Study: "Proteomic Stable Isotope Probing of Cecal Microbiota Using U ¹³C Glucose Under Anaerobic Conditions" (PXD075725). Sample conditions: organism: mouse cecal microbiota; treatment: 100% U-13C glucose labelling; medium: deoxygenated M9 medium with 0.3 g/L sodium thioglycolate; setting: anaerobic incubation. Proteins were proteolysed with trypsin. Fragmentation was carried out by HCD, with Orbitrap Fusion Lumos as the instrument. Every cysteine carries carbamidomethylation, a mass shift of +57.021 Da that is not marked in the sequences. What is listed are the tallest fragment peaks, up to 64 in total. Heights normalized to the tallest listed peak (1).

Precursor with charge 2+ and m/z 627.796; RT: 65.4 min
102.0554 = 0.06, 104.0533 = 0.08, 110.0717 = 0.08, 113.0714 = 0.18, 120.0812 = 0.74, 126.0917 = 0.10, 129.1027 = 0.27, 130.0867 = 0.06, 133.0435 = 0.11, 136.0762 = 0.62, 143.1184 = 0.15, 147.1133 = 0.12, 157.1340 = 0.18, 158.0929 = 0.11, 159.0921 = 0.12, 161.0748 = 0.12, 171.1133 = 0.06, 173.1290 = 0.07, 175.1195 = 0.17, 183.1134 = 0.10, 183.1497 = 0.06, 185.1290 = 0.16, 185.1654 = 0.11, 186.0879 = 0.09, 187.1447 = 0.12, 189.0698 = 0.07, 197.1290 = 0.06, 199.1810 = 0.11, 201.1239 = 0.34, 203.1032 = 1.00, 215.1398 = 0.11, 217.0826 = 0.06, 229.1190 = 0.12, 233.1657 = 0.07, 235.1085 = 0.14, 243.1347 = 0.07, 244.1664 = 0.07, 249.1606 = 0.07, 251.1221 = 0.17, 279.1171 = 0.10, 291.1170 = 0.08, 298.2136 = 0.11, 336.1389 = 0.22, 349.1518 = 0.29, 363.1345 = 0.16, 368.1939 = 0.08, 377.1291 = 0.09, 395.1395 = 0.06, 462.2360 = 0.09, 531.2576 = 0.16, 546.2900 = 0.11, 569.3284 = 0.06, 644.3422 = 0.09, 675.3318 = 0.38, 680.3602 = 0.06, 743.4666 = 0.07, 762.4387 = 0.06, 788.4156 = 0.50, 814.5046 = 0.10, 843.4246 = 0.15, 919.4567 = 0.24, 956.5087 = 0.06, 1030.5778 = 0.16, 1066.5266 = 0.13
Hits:
1. GMFMIEELER, high, 99%
Modified residues: none; Chemical formula: C54H87N13O17S2; Backbone bonds with an ion: 6 of 9; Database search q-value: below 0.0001; Order not shown by the fragments: G1-M2, E7-E9
What each peak is:
m/z 175.1195: y1
m/z 546.2900: y4
m/z 675.3318: y5
m/z 788.4156: y6
m/z 919.4567: y7
m/z 1066.5266: y8
m/z 189.0698: b2
m/z 336.1389: b3
m/z 158.0929: y1-NH3
m/z 161.0748: a2
m/z 102.0554: imm(E)
m/z 104.0533: imm(M)
m/z 120.0812: imm(F)